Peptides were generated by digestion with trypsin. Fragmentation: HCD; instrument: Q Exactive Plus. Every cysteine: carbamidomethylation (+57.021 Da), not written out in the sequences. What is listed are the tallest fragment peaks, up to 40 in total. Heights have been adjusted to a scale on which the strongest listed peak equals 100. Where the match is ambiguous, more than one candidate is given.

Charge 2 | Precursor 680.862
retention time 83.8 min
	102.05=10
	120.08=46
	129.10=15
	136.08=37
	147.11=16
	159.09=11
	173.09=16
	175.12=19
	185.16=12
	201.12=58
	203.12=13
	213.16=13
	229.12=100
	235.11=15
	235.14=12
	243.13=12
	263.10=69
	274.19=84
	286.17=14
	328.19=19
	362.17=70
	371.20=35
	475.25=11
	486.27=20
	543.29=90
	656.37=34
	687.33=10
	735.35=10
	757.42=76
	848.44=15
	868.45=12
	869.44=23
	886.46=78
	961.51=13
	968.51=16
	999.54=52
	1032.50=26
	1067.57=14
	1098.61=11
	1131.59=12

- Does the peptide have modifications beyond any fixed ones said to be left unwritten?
  None to report.

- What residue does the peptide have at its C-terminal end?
  It is arginine (R).

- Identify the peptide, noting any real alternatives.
  FDVLETIGPDVR
Confidence: 0.99

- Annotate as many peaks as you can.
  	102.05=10 Imm-E
	120.08=46 Imm-F
	129.10=15 none
	136.08=37 none
	147.11=16 none
	159.09=11 none
	173.09=16 none
	175.12=19 y1
	185.16=12 internal VL-CO
	201.12=58 none
	203.12=13 none
	213.16=13 internal VL
	229.12=100 none
	235.11=15 a2
	235.14=12 none
	243.13=12 internal LE
	263.10=69 b2
	274.19=84 y2
	286.17=14 none
	328.19=19 internal DVL
	362.17=70 b3
	371.20=35 y3-H2O
	475.25=11 b4
	486.27=20 y4
	543.29=90 y5
	656.37=34 y6
	687.33=10 b6-H2O
	735.35=10 none
	757.42=76 y7
	848.44=15 none
	868.45=12 y8-H2O
	869.44=23 none
	886.46=78 y8
	961.51=13 none
	968.51=16 none
	999.54=52 y9
	1032.50=26 none
	1067.57=14 none
	1098.61=11 y10
	1131.59=12 none

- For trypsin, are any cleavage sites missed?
  Count: 0.